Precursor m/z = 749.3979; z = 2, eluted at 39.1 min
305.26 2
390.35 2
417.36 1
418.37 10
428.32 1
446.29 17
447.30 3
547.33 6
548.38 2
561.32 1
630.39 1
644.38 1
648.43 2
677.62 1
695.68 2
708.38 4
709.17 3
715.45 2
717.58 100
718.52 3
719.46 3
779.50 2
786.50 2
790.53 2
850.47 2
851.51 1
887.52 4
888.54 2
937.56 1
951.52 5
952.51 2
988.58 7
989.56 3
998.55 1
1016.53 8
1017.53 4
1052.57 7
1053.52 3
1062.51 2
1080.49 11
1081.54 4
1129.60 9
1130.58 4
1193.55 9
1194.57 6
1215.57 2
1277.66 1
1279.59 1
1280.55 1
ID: [+304.2054]-IETAAM[+15.9949]DGTLR, probability 0.99
Modified residues: an iTRAQ 8-plex tag on the N-terminus and oxidation on M6
Precursor mass error: +0.1 ppm
Order not shown by the fragments: G8-R11
Peak identities: 446.29: y4, 708.38: y6 +M[+15.9949]D, 850.47: y8 +AA, 951.52: y9 +T, 1080.49: y10 +E, 418.37: b1 +[+304.2054]-I, 547.33: b2 +E, 648.43: b3 +T, 719.46: b4 +A, 790.53: b5 +A, 937.56: b6 +M[+15.9949], 1052.57: b7 +D, 1062.51: y10-H2O, 630.39: b3-H2O, 390.35: a1, 447.30: y4 iso1, 548.38: b2 iso1, 851.51: y8 iso1, 952.51: y9 iso1, 1053.52: b7 iso1

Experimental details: Sampled organism(s): Rattus rattus. The sample: material: INS-1E insulinoma cells; strain: INS-1E. The proteins underwent trypsin digestion. Fragmentation was carried out by CID, with LTQ Orbitrap Velos as the instrument. Fragment masses are of low resolution, good to about 0.5 m/z.